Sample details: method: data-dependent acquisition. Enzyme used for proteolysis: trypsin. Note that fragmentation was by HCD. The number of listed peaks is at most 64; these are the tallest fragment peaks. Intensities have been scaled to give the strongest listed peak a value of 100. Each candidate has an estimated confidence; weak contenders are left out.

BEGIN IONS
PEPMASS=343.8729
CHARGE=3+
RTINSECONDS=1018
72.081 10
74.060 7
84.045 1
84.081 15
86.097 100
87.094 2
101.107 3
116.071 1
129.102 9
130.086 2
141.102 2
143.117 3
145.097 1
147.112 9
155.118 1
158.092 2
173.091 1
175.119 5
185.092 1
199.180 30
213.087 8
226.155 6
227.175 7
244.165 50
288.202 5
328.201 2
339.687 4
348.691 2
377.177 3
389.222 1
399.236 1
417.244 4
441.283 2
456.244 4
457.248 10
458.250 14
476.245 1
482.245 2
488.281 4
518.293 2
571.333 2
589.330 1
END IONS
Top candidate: K(cam)AAITAEIR, very low, 15%; or (cam)-KAAITAEIR, very low, 10%
Observed mass: 1028.597 Da
Fragment ions under the best match:
ion	m/z
immonium L/I	86.10
immonium T	74.06
y1	175.12
y2	288.20
y4	488.28
y3	417.24
b3	328.20
y1-17	158.09
b4	441.28
y5	589.33
y3-18	399.24
immonium E-18	84.05